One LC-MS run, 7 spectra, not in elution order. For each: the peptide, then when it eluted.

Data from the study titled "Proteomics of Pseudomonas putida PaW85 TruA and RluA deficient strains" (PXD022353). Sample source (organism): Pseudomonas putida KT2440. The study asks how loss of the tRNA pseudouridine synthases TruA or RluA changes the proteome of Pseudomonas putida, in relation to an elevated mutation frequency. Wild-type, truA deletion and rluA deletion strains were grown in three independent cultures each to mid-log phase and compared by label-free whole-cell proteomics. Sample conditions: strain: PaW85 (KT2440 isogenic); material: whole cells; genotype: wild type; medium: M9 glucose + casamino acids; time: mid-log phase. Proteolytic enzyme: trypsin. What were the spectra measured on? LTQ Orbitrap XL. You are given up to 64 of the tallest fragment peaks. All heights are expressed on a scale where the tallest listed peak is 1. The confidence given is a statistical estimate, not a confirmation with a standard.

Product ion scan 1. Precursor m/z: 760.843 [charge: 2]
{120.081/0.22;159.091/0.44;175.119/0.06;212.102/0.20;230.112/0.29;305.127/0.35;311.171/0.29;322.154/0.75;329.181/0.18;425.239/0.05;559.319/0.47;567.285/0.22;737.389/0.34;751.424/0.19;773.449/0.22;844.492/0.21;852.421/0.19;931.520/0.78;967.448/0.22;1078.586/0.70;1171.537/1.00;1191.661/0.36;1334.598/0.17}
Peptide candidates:
1) WYGFDDGIYSAAR (99%)
Peaks accounted for:
F immonium 120.081
W immonium 159.091
y1 175.119
SAA-H2O internal 212.102
SAA internal 230.112
a2 322.154
y5 567.285
y7 737.389
y8 852.421
y9 967.448
y11 1171.537
y12 1334.598
tR = 174.3 min

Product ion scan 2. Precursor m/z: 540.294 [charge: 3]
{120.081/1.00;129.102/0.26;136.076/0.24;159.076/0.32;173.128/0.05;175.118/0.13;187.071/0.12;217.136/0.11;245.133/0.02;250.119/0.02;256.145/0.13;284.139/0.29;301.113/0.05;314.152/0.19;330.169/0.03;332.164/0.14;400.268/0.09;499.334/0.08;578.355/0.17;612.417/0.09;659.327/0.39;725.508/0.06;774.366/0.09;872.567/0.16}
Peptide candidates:
1) DANYPWFILVPKR (99%)
Peaks accounted for:
F immonium 120.081
Y immonium 136.076
a2 159.076
y1 175.118
b2 187.071
PW-CO internal 256.145
PW internal 284.139
b3 301.113
y3 400.268
y4 499.334
y9^2+ 578.355
y5 612.417
y6 725.508
y7 872.567
tR = 215.6 min

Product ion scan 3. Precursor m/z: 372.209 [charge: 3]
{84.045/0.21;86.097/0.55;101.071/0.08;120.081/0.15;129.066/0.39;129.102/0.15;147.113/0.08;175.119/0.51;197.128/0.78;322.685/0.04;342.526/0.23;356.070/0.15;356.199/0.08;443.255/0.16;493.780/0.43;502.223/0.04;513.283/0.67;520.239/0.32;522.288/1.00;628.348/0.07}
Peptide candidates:
1) AGTTRGPIWR (99%)
Peaks accounted for:
L/I immonium 86.097
a2 101.071
b2 129.066
y1 175.119
y7^2+ 443.255
y8^2+ 493.780
y9-H2O^2+ 513.283
y9^2+ 522.288
y5 628.348
tR = 67.3 min

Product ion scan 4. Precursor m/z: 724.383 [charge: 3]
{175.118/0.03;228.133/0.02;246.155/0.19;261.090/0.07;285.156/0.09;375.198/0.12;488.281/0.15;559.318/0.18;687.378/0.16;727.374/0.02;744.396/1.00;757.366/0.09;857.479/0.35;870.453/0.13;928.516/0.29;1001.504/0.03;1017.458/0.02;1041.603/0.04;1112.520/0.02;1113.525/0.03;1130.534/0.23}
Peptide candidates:
1) INGITEEIMEIALGQALEAR (99%)
Peaks accounted for:
y1 175.118
b2 228.133
y2 246.155
ME internal 261.090
b3 285.156
y3 375.198
y4 488.281
y5 559.318
y6 687.378
y7-NH3 727.374
y7 744.396
b7 757.366
y8 857.479
b8 870.453
y9 928.516
b9 1001.504
y10 1041.603
b10-H2O 1112.520
b10 1130.534
tR = 258.9 min

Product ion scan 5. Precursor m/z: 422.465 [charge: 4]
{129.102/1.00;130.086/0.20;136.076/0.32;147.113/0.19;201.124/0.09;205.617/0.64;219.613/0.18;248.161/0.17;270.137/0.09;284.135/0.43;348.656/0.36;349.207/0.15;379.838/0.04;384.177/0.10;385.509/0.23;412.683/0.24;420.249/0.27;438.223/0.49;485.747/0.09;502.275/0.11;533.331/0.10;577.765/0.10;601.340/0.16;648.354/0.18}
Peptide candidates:
1) GRSHEEAGSKDLATTK (99%)
Peaks accounted for:
y1-H2O 129.102
y1-NH3 130.086
y1 147.113
b4^2+ 219.613
y2 248.161
b5^2+ 284.135
b6^2+ 348.656
y3 349.207
b7^2+ 384.177
b11^3+ 385.509
b8^2+ 412.683
y4 420.249
b4 438.223
y5 533.331
b11^2+ 577.765
y6 648.354
tR = 27.1 min

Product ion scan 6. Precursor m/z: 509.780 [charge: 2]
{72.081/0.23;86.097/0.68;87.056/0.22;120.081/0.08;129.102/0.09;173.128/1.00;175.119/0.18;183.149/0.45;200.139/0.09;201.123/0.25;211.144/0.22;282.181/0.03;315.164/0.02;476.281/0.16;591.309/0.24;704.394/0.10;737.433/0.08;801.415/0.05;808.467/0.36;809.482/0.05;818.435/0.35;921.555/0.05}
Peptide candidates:
1) SLNLDSTLR (99%)
Peaks accounted for:
L/I immonium 86.097
N immonium 87.056
a2 173.128
y1 175.119
b2 201.123
b3 315.164
y4 476.281
y5 591.309
y6 704.394
y7-NH3 801.415
y7 818.435
tR = 111.5 min

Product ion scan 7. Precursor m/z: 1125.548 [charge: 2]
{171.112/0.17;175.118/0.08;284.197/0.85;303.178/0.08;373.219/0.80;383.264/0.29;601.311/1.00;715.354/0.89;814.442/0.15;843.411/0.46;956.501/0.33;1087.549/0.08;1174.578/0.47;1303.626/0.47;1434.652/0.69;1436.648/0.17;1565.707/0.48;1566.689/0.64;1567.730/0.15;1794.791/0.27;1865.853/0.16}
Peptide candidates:
1) AVITATQMMESMIQNPMPTR (90%)
Peaks accounted for:
b2 171.112
y1 175.118
b3 284.197
y3 373.219
y5 601.311
y6 715.354
y7 843.411
y8 956.501
y9 1087.549
y10 1174.578
y11 1303.626
y12 1434.652
y13 1565.707
y15 1794.791
y16 1865.853
tR = 216.8 min